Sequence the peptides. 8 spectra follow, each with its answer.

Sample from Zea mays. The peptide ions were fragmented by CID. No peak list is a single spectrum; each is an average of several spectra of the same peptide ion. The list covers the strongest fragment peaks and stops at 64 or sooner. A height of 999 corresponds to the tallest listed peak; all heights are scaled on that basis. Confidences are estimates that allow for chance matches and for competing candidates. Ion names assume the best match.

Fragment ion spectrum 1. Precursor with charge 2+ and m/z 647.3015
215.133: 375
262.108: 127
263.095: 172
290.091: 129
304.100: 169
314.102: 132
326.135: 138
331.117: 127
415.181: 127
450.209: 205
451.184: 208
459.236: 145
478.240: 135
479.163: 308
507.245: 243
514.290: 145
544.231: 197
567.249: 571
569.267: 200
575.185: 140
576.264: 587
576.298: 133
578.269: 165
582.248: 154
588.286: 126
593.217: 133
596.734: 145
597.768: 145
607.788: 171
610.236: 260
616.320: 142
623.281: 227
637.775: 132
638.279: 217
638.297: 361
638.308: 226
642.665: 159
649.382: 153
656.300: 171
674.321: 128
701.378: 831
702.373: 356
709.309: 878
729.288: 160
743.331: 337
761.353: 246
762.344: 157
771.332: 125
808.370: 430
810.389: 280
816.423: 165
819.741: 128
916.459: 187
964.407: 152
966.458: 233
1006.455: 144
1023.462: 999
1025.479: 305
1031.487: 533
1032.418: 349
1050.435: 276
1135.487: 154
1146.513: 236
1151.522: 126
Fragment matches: 701.378 -> y6; 916.459 -> y8; 1031.487 -> y9; 1146.513 -> y10; 263.095 -> b2; 479.163 -> b4; 593.217 -> b5; 450.209 -> y8-17^2+; 507.245 -> y9-18^2+; 575.185 -> b5-18; 451.184 -> a4; 638.297 -> prec-18^2+; 702.373 -> y6 isotope
Candidate: FDDTNPEAEKK, 0.99
Monoisotopic mass: 1292.5885 Da | Explained intensity: 25% | Bonds covered: 5 of 10

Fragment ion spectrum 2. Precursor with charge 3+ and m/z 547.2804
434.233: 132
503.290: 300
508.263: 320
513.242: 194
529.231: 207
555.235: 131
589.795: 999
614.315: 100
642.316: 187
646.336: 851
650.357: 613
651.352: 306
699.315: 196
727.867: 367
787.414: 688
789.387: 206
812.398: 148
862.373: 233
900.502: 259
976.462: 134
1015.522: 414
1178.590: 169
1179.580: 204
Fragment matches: 503.290 -> y4; 650.357 -> y5; 787.414 -> y6; 900.502 -> y7; 1015.522 -> y8; 508.263 -> y8^2+; 1178.590 -> y9; 589.795 -> y9^2+; 646.336 -> y10^2+; 727.867 -> y11^2+; 513.242 -> int DIHF; 529.231 -> int YDIH; 555.235 -> int YLYD; 651.352 -> y5 isotope; 1179.580 -> y9 isotope
Candidate: GGAYLYDIHFWIGK, 0.99
Monoisotopic mass: 1638.8195 Da | Explained intensity: 82% | Bonds covered: 8 of 13

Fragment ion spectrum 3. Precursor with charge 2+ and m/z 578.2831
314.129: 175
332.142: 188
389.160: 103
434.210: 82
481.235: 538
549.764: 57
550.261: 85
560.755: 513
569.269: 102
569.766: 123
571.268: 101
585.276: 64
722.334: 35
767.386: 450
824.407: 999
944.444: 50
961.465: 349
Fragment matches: 434.210 -> y3; 571.268 -> y4; 767.386 -> y6; 824.407 -> y7; 961.465 -> y8; 481.235 -> y8^2+; 549.764 -> y9^2+; 332.142 -> b3; 389.160 -> b4; 585.276 -> b6; 722.334 -> b7; 944.444 -> y8-17; 314.129 -> b3-18; 569.269 -> prec-18^2+; 569.766 -> prec-17^2+
Candidate: GHHGPVHC[Carbamidomethyl]VR, 0.99
Monoisotopic mass: 1154.5516 Da | Explained intensity: 85% | Bonds covered: 6 of 9

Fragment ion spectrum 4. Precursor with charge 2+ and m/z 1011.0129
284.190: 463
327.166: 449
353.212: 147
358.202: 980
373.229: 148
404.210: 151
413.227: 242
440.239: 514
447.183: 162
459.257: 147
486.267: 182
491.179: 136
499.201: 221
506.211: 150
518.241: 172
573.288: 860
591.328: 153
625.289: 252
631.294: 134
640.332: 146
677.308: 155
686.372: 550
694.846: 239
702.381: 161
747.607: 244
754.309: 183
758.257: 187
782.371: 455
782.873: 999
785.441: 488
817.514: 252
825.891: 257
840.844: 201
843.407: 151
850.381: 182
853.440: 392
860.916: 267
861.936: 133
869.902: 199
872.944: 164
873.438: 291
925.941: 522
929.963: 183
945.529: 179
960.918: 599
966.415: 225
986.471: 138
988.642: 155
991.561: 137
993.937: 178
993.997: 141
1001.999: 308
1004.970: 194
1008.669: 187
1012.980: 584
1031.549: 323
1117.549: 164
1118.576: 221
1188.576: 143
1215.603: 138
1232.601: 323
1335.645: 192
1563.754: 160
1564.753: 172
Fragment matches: 358.202 -> y3; 486.267 -> y4; 573.288 -> y5; 686.372 -> y6; 785.441 -> y7; 1117.549 -> y11; 1232.601 -> y12; 1563.754 -> y15; 782.371 -> y15^2+; 825.891 -> y16^2+; 925.941 -> y18^2+; 284.190 -> b3; 1335.645 -> b14; 1215.603 -> y12-17; 860.916 -> y17-17^2+; 353.212 -> b4-18; 440.239 -> b5-18; 1001.999 -> prec-18^2+; 447.183 -> int PAYD; 1564.753 -> y15 isotope
Candidate: GLISSPAYDSSSAVISQPNK, 0.99
Monoisotopic mass: 2020.0113 Da | Explained intensity: 42% | Bonds covered: 11 of 19

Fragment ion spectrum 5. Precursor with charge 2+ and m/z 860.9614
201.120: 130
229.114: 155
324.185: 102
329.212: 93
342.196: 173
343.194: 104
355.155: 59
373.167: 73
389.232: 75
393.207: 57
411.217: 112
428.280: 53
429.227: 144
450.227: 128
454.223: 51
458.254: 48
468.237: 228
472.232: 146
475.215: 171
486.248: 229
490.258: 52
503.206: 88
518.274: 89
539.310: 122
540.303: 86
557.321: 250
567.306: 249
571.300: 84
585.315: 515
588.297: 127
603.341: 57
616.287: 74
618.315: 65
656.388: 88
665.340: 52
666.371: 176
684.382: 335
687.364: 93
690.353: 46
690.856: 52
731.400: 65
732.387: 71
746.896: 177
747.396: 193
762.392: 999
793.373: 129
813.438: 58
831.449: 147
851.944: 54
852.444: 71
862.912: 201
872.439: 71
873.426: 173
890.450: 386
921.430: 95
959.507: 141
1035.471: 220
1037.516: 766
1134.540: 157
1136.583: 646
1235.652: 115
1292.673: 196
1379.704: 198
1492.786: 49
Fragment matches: 389.232 -> y3; 518.274 -> y4; 665.340 -> y5; 762.392 -> y6; 890.450 -> y7; 1037.516 -> y8; 1136.583 -> y9; 1235.652 -> y10; 1292.673 -> y11; 1379.704 -> y12; 690.353 -> y12^2+; 1492.786 -> y13; 746.896 -> y13^2+; 229.114 -> b2; 342.196 -> b3; 429.227 -> b4; 486.248 -> b5; 585.315 -> b6; 684.382 -> b7; 831.449 -> b8; 959.507 -> b9; 872.439 -> y7-18; 873.426 -> y7-17; 324.185 -> b3-18; 411.217 -> b4-18; 468.237 -> b5-18; 567.306 -> b6-18; 666.371 -> b7-18; 813.438 -> b8-18; 201.120 -> a2; 458.254 -> a5; 557.321 -> a6; 656.388 -> a7; 851.944 -> prec-18^2+; 852.444 -> prec-17^2+; 343.194 -> int SGVV; 503.206 -> int PFEE; 616.287 -> int PFEEI; 690.856 -> y12^2+ isotope; 747.396 -> y13^2+ isotope
Candidate: EVLSGVVFQPFEEIK, 0.99
Monoisotopic mass: 1719.9083 Da | Explained intensity: 76% | Bonds covered: 11 of 14

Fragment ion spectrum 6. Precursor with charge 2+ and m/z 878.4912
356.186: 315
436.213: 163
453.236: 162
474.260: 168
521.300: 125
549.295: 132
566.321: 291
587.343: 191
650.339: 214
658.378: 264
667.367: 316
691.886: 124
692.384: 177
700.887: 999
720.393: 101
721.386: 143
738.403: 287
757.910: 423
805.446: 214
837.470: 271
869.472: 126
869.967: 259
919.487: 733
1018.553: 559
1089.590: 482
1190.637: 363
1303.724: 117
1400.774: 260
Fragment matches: 474.260 -> y4; 587.343 -> y5; 658.378 -> y6; 805.446 -> y7; 919.487 -> y8; 1018.553 -> y9; 1089.590 -> y10; 1190.637 -> y11; 1303.724 -> y12; 1400.774 -> y13; 700.887 -> y13^2+; 757.910 -> y14^2+; 356.186 -> b4; 453.236 -> b5; 566.321 -> b6; 667.367 -> b7; 738.403 -> b8; 837.470 -> b9; 691.886 -> y13-18^2+; 436.213 -> b5-17; 549.295 -> b6-17; 650.339 -> b7-17; 720.393 -> b8-18; 869.472 -> prec-18^2+; 869.967 -> prec-17^2+; 692.384 -> y13-18^2+ isotope
Candidate: GALNPLTAVNFALDIAR, 0.99
Monoisotopic mass: 1754.9679 Da | Explained intensity: 97% | Bonds covered: 11 of 16

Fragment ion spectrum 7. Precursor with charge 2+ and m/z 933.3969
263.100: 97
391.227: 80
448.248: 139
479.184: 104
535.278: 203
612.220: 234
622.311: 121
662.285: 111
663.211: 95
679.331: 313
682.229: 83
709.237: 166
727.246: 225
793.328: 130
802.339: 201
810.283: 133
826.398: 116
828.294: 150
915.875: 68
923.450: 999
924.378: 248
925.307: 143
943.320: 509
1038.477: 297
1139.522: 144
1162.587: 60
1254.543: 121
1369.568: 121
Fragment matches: 391.227 -> y3; 448.248 -> y4; 535.278 -> y5; 622.311 -> y6; 679.331 -> y7; 826.398 -> y8; 923.450 -> y9; 1038.477 -> y10; 1139.522 -> y11; 1254.543 -> y12; 1369.568 -> y13; 802.339 -> y15^2+; 263.100 -> b2; 612.220 -> b5; 727.246 -> b6; 828.294 -> b7; 943.320 -> b8; 793.328 -> y15-18^2+; 479.184 -> b4-18; 709.237 -> b6-18; 810.283 -> b7-18; 925.307 -> b8-18; 924.378 -> prec-18^2+
Candidate: FDSFDDTDPFGSSGPFK, 0.99
Monoisotopic mass: 1864.7792 Da | Explained intensity: 92% | Bonds covered: 12 of 16

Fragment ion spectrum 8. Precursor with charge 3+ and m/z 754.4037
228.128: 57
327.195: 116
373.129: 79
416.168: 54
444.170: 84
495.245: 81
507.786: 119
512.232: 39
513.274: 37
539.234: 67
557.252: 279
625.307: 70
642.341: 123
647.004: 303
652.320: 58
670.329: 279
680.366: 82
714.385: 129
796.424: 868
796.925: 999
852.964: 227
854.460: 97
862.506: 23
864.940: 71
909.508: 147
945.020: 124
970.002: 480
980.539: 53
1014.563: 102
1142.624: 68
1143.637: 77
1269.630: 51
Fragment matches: 714.385 -> y6; 513.274 -> y9^2+; 1269.630 -> y11; 796.424 -> y14^2+; 852.964 -> y15^2+; 909.508 -> y16^2+; 945.020 -> y17^2+; 980.539 -> y18^2+; 373.129 -> b4; 444.170 -> b5; 557.252 -> b6; 670.329 -> b7; 539.234 -> b6-18; 652.320 -> b7-18; 416.168 -> a5; 642.341 -> a7; 228.128 -> int VQ; 796.925 -> y14^2+ isotope
Candidate: GDEAALLPPKPFPDVPGVQWK, 0.90
Monoisotopic mass: 2260.1892 Da | Explained intensity: 68% | Bonds covered: 8 of 20